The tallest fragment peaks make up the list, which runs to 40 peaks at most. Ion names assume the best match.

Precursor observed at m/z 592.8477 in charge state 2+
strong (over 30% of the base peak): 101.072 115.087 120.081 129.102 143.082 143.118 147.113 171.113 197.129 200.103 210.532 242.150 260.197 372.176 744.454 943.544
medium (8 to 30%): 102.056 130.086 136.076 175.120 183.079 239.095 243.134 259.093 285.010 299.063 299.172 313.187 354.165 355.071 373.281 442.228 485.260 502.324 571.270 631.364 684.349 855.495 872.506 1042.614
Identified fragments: 147.113 -> y1 +K | 260.197 -> y2 +L | 373.281 -> y3 +L | 502.324 -> y4 +E | 631.364 -> y5 +E | 744.454 -> y6 +I | 872.506 -> y7 +Q | 943.544 -> y8 +A | 1042.614 -> y9 +V | 143.082 -> b2 +AA | 242.150 -> b3 +V | 313.187 -> b4 +A | 129.102 -> y1-18 | 130.086 -> y1-17 | 115.087 -> a2 | 143.118 -> internal AV-28 | 171.113 -> internal AV | 200.103 -> internal AQ | 243.134 -> internal IE | 259.093 -> internal EE | 299.172 -> internal VAQ | 354.165 -> internal IEE-18 | 372.176 -> internal IEE | 442.228 -> internal AQIE | 485.260 -> internal IEEL | 101.072 -> Q immonium | 102.056 -> E immonium
Peptide: AAVAQIEELLK, high, 99%
Monoisotopic mass: 1183.6812 Da
Matched intensity: 76%
Bond coverage: 9 of 10
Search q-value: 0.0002
Protein match: Large ribosomal subunit protein uL4 (rplD, Q0K620)
Protein positions: 196-206
Neutral mass: 1183.681 Da
Order not fixed by the main ion series: none

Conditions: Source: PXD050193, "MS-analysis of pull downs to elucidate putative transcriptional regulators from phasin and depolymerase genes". The biological source of the sample is Cupriavidus necator H16. Recorded for this sample: strain: Re2058/pCB113 (derived from H16); material: promoter pull-down eluate from crude protein extract; medium: mineral salts medium with canola oil and urea; treatment: promoter DNA pull-down. Protease for the digest: trypsin. Analysis was carried out on Q Exactive HF. Charge deconvolution was applied to those fragments whose charge was readable.